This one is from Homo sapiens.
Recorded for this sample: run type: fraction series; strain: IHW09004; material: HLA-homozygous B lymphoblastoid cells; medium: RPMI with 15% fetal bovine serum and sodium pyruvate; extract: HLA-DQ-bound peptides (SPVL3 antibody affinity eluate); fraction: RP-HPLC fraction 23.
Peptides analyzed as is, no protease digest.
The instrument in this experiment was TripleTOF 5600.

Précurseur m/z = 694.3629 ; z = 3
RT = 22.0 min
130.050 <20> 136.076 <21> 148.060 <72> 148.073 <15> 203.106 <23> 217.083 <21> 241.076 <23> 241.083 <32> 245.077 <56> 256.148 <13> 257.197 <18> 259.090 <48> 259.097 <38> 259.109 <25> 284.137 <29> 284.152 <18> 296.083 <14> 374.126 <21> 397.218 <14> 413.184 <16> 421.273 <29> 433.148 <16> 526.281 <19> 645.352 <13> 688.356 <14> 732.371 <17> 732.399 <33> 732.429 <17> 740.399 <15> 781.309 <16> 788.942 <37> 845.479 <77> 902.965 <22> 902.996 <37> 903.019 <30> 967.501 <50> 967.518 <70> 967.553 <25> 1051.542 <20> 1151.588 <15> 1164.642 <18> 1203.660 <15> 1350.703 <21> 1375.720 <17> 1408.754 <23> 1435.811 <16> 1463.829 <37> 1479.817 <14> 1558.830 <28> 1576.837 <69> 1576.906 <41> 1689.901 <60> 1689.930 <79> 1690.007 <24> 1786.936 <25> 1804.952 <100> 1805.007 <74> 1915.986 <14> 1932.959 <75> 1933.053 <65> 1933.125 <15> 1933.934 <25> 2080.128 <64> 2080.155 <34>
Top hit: LPWEKKKYFQDLLDEE, 0.90
Chemical formula: C98H145N21O29; Monoisotopic mass: 2080.0517 Da; Precursor mass error: +7.3 ppm; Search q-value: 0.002; Source protein: N-acetylglucosamine-1-phosphotransferase subunits alpha/beta (GNPTAB, Q3T906); Position in protein: 892-907; Species: Homo sapiens; Measured neutral mass: 2080.067 Da; Order not fixed by the main ion series: L1-W3, K5-D11
Fragment annotation:
m/z 148.06: y1
m/z 397.22: b3
m/z 526.28: b4
m/z 732.40: b11^2
m/z 1576.84: b12
m/z 788.94: b12^2
m/z 1689.93: b13
m/z 845.48: b13^2
m/z 1804.95: b14
m/z 903.00: b14^2
m/z 1933.93: b15
m/z 967.50: b15^2
m/z 130.05: y1-18
m/z 259.09: y2-18
m/z 374.13: y3-18
m/z 1203.66: b9-17
m/z 1558.83: b12-18
m/z 1786.94: b14-18
m/z 1915.99: b15-18
m/z 688.36: p-18^3
m/z 413.18: internal-PWE
m/z 136.08: imm(Y)